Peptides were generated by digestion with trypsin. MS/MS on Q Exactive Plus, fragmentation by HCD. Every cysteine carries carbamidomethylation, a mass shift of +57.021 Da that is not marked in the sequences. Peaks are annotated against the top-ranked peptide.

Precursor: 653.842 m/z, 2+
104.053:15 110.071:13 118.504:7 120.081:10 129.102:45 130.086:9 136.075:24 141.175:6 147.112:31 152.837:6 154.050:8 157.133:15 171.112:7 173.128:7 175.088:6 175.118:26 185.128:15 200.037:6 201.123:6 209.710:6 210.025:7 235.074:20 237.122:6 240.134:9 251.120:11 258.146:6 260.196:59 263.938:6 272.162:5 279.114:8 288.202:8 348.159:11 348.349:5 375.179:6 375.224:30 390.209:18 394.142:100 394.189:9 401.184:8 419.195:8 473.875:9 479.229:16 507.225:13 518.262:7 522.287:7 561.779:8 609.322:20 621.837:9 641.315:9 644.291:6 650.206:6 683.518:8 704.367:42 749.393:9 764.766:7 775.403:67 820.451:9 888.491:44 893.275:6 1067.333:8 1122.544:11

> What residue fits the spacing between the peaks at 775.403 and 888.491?
Here the gap is 113.088, a match for leucine or isoleucine (L/I) with its residue mass of 113.084.

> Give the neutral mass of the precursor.
Using (m/z − 1.00728) × 2, the mass is 1305.669 Da.

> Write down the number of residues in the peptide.
Number of residues: 12.

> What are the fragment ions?
175.12 is y1 +R; 390.21 is y3 +SQ; 704.37 is y6 +SNL; 775.40 is y7 +A; 888.49 is y8 +L; 518.26 is y9 2+ +M[Oxidation]; 1122.54 is y10 +S; 561.78 is y10 2+; 185.13 is b2 +LA; 272.16 is b3 +S; 419.20 is b4 +M[Oxidation]; 401.18 is b4-H2O; 157.13 is a2; 348.16 is internal SM[Oxidation]L; 104.05 is imm. M

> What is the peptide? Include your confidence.
LASM[Oxidation]LASNLSQR (confidence 0.99)

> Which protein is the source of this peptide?
Uncharacterized protein (AXG93_4259s1080, A0A176WSV0), residues 742 to 753; number of other genes with the same peptide: 1.

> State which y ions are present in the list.
y1, y3, y6, y7, y8, y9 and y10.